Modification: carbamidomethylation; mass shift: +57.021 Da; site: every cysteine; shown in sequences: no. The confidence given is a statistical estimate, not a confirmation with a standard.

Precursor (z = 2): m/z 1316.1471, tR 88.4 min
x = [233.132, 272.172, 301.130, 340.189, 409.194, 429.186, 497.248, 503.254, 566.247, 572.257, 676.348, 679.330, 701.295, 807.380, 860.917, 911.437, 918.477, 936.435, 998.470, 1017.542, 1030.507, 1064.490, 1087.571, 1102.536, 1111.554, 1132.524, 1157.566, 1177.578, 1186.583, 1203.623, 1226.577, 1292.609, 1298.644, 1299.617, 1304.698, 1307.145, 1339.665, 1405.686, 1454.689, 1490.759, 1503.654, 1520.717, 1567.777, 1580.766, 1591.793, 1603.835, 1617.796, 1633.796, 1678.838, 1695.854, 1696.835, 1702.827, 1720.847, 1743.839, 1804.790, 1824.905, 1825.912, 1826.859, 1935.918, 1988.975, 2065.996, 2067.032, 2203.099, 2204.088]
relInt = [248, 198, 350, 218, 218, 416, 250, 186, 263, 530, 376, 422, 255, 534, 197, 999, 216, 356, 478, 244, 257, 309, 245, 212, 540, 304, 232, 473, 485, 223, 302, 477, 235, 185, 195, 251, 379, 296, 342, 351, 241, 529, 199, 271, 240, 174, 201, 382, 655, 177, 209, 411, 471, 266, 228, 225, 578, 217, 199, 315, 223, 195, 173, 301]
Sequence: YHQHLQEQLDLDLSPLEYMMK (prob. 90%)
Elemental formula: C117H179N29O36S2 | Precursor mass error: +10.9 ppm | Bond coverage: 15 of 20 | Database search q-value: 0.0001 | Source protein: ATP-binding cassette sub-family F member 2 (ABCF2, Q9UG63) | Observed mass: 2630.280 Da | Order not shown by the fragments: Y1-H2, Q6-E7, P15-L16, M19-K21
Ion assignments:
y7	911.437
y9	1111.554
y4	572.257
b12	1520.717
y8	998.470
b10	1292.609
b9	1177.578
b5	679.330
b3	429.186
b14-H2O	1702.827
b13	1633.796
y11	1339.665
b7	936.435
b2	301.130
y12	1454.689
b8	1064.490
y10	1226.577
b11	1405.686
b4	566.247
b17^2	1030.507
y5	701.295
y19-NH3^2	1157.566
int. PLE	340.189
y3	409.194
y16-NH3	1935.918
y13	1567.777
b14^2	860.917
int. PLEY	503.254

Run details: The biological source of the sample is Homo sapiens. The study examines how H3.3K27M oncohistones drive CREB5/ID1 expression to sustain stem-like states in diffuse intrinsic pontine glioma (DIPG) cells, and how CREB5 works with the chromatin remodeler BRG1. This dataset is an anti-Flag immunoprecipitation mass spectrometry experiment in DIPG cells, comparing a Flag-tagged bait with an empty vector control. The proteins were cleaved with trypsin. Instrument and fragmentation method: Q Exactive HF, HCD.